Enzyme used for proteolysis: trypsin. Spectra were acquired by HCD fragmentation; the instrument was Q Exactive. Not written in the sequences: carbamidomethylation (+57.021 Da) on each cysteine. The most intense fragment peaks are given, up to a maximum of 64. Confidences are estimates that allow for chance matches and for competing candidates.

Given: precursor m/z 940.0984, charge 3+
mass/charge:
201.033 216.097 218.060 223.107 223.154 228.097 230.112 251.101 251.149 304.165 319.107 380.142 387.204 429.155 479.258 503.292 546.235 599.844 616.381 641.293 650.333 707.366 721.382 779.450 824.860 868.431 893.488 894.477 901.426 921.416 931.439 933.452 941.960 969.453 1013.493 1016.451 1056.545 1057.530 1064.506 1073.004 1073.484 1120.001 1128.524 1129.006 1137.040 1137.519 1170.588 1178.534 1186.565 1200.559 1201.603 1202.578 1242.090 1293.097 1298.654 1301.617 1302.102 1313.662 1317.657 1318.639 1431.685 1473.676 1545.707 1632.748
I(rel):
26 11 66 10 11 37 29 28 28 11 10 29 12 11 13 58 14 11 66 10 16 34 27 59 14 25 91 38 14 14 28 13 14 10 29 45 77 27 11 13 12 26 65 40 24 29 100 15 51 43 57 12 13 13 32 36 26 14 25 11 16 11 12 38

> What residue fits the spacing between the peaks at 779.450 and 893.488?
The step is 114.038; asparagine (N) has residue mass 114.043 and matches it.

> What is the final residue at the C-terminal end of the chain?
R, that is, arginine.

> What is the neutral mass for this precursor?
2817.273 Da. Working: subtract the proton mass 1.00728 from the m/z, then multiply by 3.

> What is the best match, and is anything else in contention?
GCTQVQMMHISNNFNYNYINTLR 99%

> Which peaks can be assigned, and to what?
mz,ion
216.097,int. NT
218.060,b2
223.154,int. HI-28
230.112,int. TQ
251.149,int. HI
319.107,b3
429.155,b4-18
503.292,y4
546.235,b5
616.381,y5
650.333,y10-18^2+
779.450,y6
824.860,b14^2+
893.488,y7
933.452,y15-17^2+
941.960,y15^2+
1056.545,y8
1064.506,y17-17^2+
1073.004,y17^2+
1128.524,y18-17^2+
1137.040,y18^2+
1170.588,y9
1186.565,y19^2+
1242.090,y20-17^2+
1317.657,y10
1431.685,y11
1632.748,y13

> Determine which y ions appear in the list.
y4, y5, y6, y7, y8, y9, y10, y11, y13, y15, y17, y18 and y19.

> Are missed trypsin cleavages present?
No missed cleavages.

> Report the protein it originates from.
Serpin domain-containing protein (PSYICH_LOCUS4499, A0A9P0G8C3), residues 712 to 734.